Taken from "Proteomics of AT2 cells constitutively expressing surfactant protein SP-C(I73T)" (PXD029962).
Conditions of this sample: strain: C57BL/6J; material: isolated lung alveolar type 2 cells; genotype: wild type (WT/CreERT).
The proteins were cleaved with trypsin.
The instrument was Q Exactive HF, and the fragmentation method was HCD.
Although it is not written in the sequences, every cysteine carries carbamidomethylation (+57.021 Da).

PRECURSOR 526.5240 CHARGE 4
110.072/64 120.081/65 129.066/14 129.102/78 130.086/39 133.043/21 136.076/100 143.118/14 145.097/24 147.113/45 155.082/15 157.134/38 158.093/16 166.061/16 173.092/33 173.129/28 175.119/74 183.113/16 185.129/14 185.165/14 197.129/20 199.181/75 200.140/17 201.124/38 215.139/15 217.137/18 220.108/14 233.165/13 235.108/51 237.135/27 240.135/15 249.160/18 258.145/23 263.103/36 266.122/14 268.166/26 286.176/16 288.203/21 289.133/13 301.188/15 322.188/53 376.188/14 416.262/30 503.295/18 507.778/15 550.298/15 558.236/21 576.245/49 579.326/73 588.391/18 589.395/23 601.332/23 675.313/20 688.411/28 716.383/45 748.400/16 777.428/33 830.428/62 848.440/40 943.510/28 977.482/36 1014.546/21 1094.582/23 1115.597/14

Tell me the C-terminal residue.
Arginine, symbol R.

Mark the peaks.
110.072 immonium H, 133.043 a1, 136.076 immonium Y, 158.093 y1-NH3, 175.119 y1, 268.166 internal ALT-H2O, 286.176 internal ALT, 288.203 y2, 289.133 b2, 416.262 y3, 507.778 y8++, 558.236 b5-H2O, 576.245 b5, 579.326 y4, 675.313 b6, 716.383 y5, 830.428 y6, 848.440 y15-H2O++, 943.510 y7, 1014.546 y8, 1115.597 y9

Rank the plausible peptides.
CKTDAVEALTALNHYQIR
Posterior probability: 99%

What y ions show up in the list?
y1, y2, y3, y4, y5, y6, y7, y8 and y9.

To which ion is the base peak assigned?
m/z 136.076: immonium Y, the immonium ion of tyrosine.